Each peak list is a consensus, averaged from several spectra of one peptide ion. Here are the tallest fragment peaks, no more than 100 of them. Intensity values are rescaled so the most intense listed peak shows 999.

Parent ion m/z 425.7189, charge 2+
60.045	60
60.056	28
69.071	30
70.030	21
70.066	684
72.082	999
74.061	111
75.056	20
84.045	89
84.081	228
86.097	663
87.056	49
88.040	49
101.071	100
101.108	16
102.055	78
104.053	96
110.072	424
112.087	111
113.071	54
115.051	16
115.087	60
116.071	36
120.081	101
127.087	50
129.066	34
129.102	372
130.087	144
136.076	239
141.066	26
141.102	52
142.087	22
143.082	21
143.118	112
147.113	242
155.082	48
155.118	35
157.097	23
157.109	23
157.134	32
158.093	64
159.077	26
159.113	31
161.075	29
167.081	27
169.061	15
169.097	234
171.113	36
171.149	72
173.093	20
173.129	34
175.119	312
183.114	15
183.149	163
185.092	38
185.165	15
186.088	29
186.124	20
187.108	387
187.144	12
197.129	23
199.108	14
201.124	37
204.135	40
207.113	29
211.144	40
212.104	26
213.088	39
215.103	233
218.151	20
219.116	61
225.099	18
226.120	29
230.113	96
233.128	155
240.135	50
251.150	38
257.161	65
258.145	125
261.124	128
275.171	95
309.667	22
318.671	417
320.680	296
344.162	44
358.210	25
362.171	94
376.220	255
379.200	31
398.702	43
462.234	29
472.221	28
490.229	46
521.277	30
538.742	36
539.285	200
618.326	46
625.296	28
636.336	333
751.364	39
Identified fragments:
immonium P 70.066
immonium V 72.082
immonium T 74.061
immonium Q-NH3 84.045
immonium K-NH3 84.081
immonium D 88.040
immonium Q 101.071
immonium K 101.108
y1-H2O 129.102
y1-NH3 130.087
immonium Y 136.076
y1 147.113
int DP-CO 185.092
a2 187.108
int TQ-H2O 212.104
int DP 213.088
b2 215.103
int TQ 230.113
int PY-CO 233.128
y2-H2O 257.161
y2-NH3 258.145
int PY 261.124
y2 275.171
y5-H2O^2 309.667
y5^2 318.671
int PYT-H2O 344.162
y3-H2O 358.210
int PYT 362.171
y3 376.220
int PYTQ 490.229
y4-H2O 521.277
y4 539.285
y5-H2O 618.326
y5 636.336
y6 751.364
Ranked matches:
* VDPYTQK (confidence 99%)
Modifications: none
Formula: C38H59N9O13
Theoretical neutral mass: 849.4232 Da
Matched intensity: 59%
Bonds covered: 6 of 6
Stretches of unproven order: none

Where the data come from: This one is from Escherichia coli. Fragmentation was done with HCD.